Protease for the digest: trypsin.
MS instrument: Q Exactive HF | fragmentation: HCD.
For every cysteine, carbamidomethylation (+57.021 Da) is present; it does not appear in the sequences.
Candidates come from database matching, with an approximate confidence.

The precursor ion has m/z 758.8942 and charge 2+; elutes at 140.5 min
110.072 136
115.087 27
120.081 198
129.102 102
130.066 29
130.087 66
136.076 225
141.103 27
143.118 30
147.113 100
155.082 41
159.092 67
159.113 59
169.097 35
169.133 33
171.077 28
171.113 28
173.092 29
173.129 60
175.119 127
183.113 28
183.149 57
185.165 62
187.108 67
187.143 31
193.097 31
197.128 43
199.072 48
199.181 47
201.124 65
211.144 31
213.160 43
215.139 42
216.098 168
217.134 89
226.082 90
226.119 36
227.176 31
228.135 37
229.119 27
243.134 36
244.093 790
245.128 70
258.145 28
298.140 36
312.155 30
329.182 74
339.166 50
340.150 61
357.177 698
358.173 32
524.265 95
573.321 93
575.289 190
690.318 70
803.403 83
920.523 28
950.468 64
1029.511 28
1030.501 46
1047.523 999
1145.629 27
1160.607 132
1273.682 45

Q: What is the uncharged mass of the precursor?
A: (m/z − 1.00728) × 2 = 1515.774 Da.

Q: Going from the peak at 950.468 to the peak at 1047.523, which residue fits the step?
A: Measured gap 97.055 versus residue mass 97.053: a match to proline (P).

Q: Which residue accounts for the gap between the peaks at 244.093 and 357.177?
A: Here the gap is 113.084, a match for leucine or isoleucine (L/I) with its residue mass of 113.084.

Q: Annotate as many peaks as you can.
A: 120.081: imm. F | 175.119: y1 | 183.149: int. LP-CO | 199.181: int. LL-CO | 201.124: int. LD-CO | 211.144: int. LP | 215.139: int. EL-CO | 216.098: a2 | 226.082: b2-H2O | 227.176: int. LL | 229.119: int. LD | 243.134: int. EL | 244.093: b2 | 245.128: y2-NH3 | 329.182: a3 | 339.166: b3-H2O | 340.150: b3-NH3 | 357.177: b3 | 524.265: y9²⁺ | 575.289: y5 | 690.318: y6 | 803.403: y7 | 950.468: y8 | 1029.511: y9-H2O | 1030.501: y9-NH3 | 1047.523: y9 | 1160.607: y10 | 1273.682: y11

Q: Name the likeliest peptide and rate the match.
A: NELLPFLDQNASR
Probability correct: 0.99

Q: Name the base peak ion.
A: The signal at m/z 1047.523 is annotated y9: the last 9 residues (PFLDQNASR), charge 1+.

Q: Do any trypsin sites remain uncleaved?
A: Missed cleavages: none.